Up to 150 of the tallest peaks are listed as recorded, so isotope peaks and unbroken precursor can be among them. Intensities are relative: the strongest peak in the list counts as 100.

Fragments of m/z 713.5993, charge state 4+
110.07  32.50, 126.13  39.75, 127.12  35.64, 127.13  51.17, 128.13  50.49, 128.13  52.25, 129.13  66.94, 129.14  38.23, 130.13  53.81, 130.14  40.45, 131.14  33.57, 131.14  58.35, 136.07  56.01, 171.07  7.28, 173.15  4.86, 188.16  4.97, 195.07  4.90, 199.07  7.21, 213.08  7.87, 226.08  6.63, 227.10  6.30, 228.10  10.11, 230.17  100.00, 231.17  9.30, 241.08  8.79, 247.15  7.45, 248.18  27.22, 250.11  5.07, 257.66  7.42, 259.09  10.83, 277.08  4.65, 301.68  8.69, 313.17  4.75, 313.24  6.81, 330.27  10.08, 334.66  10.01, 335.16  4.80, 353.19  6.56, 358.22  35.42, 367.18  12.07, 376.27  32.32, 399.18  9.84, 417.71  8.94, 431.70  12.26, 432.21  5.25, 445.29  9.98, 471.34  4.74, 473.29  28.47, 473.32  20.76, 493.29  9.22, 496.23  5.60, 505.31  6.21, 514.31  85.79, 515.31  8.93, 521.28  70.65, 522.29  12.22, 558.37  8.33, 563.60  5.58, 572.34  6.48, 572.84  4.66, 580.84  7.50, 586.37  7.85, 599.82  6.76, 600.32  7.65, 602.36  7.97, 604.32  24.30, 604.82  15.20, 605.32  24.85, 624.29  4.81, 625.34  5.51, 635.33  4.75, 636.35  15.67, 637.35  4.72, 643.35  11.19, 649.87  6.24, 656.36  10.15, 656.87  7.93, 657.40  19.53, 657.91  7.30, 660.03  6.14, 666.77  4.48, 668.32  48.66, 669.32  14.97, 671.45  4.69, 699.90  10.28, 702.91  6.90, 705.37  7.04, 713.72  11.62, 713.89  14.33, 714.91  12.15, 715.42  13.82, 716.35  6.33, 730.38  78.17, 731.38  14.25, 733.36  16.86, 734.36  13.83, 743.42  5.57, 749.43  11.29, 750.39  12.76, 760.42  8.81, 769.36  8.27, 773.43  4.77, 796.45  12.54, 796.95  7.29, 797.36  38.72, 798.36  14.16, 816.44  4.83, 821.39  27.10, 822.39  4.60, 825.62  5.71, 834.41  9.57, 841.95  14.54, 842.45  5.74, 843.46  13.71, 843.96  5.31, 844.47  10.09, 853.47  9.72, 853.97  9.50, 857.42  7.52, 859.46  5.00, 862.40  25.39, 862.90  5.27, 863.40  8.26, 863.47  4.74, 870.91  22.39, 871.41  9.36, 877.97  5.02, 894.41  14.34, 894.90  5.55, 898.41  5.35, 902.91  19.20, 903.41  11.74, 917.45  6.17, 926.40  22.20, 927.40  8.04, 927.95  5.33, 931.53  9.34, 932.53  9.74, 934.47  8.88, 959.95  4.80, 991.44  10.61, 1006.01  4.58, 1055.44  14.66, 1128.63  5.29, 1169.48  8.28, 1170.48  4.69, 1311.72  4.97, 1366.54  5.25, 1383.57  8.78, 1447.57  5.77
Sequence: [TMT6plex]-QYM[Oxidation]EEENYDK[TMT6plex]IISEC[Carbamidomethyl]S[Dehydrated]K[TMT6plex]
Probability: 90%
Runners-up: none found
Molecular formula: C115[13C]12H198N25[15N]3O41S2
Calculated mass: 2850.4024 Da
Mass error: -12.0 ppm
Matched intensity: 59%
Neutral mass: 2850.368 Da
Residues whose order the peaks leave open: S13-E14
Ion assignments: 126.13 [reporter], 127.12 [reporter], 127.13 [reporter], 128.13 [reporter], 128.13 [reporter], 129.13 [reporter], 129.14 [reporter], 130.13 [reporter], 130.14 [reporter], 131.14 [reporter], 131.14 [reporter], 136.07 [imm(Y)], 230.17 [intact tag], 231.17 [intact tag M+1], 358.22 [b1], 376.27 [y1], 445.29 [y2], 493.29 [a2], 521.28 [b2], 522.29 [b2 M+1], 586.37 [internal DK[TMT6plex]I], 604.32 [b3-CH4SO], 605.32 [y3], 624.29 [y16++++], 636.35 [internal YDK[TMT6plex]], 637.35 [internal YDK[TMT6plex] M+1], 668.32 [b3], 669.32 [b3 M+1], 671.45 [internal K[TMT6plex]IIS], 702.91 [y8++], 716.35 [y4-H2O], 733.36 [b4-CH4SO], 734.36 [b4-CH4SO M+1], 749.43 [internal YDK[TMT6plex]I], 750.39 [internal NYDK[TMT6plex]], 760.42 [y9++], 769.36 [a4], 797.36 [b4], 798.36 [b4 M+1], 821.39 [y5], 822.39 [y5 M+1], 841.95 [y10++], 842.45 [y10++ M+1], 862.40 [b5-CH4SO], 863.40 [b5-CH4SO M+1], 894.41 [b10-NH3++], 894.90 [b10-NH3++ M+1], 898.41 [a5], 902.91 [b10++], 903.41 [b10++ M+1], 917.45 [y6-NH3], 926.40 [b5], 927.40 [b5 M+1], 934.47 [y6], 991.44 [b6-CH4SO], 1055.44 [b6], 1169.48 [b7], 1170.48 [b7 M+1], 1383.57 [b9-CH4SO], 1447.57 [b9]

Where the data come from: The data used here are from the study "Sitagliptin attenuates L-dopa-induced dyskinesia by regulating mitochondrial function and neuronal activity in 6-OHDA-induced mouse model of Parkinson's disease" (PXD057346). Derived from Mus musculus. Conditions of this sample: run type: fraction series; material: striatum; mixed conditions: vehicle + L-dopa and sitagliptin + L-dopa; fraction: fraction 09. Digest: trypsin. Instrument and fragmentation method: Orbitrap Exploris 240, HCD.